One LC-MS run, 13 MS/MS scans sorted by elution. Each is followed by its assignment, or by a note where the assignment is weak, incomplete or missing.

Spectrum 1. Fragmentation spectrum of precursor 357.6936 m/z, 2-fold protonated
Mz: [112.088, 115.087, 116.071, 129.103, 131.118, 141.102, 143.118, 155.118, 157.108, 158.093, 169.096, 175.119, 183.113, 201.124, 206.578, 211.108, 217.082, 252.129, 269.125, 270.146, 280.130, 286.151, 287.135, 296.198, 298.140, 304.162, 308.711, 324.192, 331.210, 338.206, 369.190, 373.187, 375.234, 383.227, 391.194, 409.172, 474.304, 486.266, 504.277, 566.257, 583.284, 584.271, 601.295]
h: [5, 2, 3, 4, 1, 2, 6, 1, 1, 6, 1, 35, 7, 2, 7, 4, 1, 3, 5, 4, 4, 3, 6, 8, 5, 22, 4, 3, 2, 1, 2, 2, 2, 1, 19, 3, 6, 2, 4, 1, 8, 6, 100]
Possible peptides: none found

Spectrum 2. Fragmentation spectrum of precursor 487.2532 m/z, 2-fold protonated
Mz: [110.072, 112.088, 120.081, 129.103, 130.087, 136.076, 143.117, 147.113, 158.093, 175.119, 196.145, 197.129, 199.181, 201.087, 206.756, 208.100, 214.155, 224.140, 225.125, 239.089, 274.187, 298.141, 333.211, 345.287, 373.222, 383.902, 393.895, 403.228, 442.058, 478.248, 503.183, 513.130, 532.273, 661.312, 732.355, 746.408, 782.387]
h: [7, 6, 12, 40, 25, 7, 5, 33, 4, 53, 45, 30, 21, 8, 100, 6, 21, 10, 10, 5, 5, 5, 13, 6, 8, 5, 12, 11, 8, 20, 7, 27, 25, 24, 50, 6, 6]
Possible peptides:
1. QLAEEIDR (prob. 95%)
Share of listed intensity explained: 34%
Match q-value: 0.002
Source protein: C/D box methylation guide ribonucleoprotein complex aNOP56 subunit (PFDSM3638_00225, A0A5C0XN18)
Order not shown by the fragments: Q1-L2, I6-D7
What each peak is: {"112.088": "imm R-17", "158.093": "y1-17", "175.119": "y1", "214.155": "a2", "224.140": "b2-18", "225.125": "b2-17", "403.228": "y3", "478.248": "precursor-18(2+)", "532.273": "y4", "661.312": "y5", "732.355": "y6"}

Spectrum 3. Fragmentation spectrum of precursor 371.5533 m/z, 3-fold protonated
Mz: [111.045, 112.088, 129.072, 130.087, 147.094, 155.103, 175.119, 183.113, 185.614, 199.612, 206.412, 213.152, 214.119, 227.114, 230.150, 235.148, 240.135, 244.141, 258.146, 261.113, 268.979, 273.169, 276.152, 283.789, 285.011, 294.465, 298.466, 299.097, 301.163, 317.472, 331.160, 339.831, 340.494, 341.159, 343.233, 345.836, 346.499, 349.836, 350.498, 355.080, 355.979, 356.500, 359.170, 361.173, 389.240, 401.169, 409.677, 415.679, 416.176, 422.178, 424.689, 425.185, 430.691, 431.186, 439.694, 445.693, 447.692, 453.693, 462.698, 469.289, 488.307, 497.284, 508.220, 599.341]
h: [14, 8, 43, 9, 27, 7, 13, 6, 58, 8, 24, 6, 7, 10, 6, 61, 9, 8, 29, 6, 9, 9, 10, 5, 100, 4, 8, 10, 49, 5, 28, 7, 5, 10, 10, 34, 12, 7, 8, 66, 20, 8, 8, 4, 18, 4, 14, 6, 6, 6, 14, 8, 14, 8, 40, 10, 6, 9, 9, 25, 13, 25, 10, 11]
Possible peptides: no confident match

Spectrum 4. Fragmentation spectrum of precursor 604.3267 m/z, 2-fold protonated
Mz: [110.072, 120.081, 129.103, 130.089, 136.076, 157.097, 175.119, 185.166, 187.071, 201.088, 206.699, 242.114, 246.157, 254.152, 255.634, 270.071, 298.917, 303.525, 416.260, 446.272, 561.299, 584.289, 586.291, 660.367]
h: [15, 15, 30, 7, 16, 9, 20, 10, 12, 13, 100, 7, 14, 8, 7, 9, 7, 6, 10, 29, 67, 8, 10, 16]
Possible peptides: none found

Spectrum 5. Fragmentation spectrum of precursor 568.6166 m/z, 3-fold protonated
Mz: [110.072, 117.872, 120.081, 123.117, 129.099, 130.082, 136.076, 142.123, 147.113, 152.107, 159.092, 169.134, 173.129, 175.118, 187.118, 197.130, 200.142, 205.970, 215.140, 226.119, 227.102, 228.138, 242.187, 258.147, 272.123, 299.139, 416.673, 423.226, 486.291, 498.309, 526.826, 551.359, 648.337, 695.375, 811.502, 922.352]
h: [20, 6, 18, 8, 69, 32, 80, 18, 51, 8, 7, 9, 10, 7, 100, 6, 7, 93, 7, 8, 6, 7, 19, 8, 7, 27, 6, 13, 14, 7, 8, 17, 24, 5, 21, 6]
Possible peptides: unassigned

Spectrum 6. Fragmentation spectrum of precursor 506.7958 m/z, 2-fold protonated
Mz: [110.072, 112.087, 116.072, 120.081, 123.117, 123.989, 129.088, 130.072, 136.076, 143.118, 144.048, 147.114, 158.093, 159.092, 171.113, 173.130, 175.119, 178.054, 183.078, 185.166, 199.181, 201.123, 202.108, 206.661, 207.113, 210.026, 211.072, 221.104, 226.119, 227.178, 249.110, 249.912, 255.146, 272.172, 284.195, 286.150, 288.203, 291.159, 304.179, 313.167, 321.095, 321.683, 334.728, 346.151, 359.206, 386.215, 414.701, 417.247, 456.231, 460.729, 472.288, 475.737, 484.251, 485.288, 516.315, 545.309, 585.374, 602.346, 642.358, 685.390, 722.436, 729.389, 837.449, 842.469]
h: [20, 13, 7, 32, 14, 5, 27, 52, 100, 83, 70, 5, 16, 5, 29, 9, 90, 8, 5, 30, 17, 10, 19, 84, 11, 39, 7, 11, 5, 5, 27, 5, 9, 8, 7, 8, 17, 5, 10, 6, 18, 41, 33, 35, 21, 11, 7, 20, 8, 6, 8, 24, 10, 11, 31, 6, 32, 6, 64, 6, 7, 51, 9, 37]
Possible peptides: none found

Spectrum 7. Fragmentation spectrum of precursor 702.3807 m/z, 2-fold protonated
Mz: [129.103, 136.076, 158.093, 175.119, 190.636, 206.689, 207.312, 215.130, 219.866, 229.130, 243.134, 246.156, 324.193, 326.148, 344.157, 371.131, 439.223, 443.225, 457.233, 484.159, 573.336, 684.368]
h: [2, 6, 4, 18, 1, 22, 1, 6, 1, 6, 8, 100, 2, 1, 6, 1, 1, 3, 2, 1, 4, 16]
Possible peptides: none found

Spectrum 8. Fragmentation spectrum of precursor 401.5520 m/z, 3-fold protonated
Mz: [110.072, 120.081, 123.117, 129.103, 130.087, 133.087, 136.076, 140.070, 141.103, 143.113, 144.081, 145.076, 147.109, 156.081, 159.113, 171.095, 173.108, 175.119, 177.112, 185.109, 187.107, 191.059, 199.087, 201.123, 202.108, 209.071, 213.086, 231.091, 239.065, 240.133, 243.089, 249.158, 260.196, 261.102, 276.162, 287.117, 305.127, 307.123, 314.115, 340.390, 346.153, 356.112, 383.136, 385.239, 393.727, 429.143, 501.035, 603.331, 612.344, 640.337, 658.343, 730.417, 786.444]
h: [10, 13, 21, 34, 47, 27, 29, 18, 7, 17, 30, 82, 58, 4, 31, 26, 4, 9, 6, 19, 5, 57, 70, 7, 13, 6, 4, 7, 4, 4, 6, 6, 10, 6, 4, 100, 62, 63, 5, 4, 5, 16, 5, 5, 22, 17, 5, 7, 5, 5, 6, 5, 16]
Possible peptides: unidentified

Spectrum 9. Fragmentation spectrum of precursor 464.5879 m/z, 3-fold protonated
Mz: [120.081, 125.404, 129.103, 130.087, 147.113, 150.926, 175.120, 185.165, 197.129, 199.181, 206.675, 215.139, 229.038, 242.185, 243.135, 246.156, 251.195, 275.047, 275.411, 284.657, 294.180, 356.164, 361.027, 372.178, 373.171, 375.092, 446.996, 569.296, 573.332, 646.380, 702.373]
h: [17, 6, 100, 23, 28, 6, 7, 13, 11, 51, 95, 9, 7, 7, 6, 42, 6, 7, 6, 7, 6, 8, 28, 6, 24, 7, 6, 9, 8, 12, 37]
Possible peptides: no peptide assigned

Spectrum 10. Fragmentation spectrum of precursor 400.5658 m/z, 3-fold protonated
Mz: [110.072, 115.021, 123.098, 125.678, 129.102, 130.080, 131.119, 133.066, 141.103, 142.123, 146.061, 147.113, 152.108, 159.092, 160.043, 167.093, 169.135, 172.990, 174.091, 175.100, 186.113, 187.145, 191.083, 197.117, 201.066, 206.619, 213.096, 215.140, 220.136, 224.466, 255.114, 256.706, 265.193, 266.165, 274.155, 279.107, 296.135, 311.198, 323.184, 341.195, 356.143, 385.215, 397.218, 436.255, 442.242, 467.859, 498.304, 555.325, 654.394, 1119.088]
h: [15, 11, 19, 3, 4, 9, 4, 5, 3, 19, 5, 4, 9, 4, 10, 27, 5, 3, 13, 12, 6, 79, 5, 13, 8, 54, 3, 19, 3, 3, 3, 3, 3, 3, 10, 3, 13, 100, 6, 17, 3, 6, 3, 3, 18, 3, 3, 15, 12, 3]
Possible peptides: unknown

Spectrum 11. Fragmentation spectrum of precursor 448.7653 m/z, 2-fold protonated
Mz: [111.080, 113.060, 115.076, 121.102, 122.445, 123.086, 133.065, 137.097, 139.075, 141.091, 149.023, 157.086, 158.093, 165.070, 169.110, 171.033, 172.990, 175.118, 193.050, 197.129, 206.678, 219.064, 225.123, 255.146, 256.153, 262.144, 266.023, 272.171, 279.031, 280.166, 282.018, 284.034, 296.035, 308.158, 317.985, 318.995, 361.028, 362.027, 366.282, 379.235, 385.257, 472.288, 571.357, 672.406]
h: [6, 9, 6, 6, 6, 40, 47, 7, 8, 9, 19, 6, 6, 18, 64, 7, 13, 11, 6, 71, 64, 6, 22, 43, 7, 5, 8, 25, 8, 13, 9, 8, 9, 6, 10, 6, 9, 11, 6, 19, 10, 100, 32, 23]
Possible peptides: unknown

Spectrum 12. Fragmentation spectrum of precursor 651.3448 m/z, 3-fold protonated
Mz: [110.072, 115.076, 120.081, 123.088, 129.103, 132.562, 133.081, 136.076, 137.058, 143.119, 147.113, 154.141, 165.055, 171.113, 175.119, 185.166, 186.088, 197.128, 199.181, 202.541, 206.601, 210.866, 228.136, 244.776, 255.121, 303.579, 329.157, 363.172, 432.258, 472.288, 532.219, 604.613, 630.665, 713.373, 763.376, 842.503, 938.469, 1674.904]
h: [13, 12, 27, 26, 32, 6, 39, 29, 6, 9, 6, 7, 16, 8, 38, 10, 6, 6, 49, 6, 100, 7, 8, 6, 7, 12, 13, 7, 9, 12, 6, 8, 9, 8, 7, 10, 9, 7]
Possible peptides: no peptide assigned

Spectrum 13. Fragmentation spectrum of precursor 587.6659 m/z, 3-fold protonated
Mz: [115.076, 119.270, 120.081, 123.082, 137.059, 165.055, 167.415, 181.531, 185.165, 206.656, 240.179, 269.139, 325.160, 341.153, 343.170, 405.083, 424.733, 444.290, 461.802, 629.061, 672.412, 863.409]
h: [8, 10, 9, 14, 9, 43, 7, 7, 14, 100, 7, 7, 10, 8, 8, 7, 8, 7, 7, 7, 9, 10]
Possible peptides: unidentified

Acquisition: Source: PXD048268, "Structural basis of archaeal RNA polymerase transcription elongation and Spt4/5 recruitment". Sample species: Pyrococcus furiosus. Sample details: material: His-tag affinity eluate from cell lysate; genotype: His-tagged rpoD (RNA polymerase subunit D); treatment: pulldown bait: His-tagged RNA polymerase; time: 12 hours growth; medium: half-strength SME with yeast extract, peptone, pyruvate; setting: 95 °C, anaerobic. Proteins were proteolysed with trypsin. Spectra from Q Exactive HF.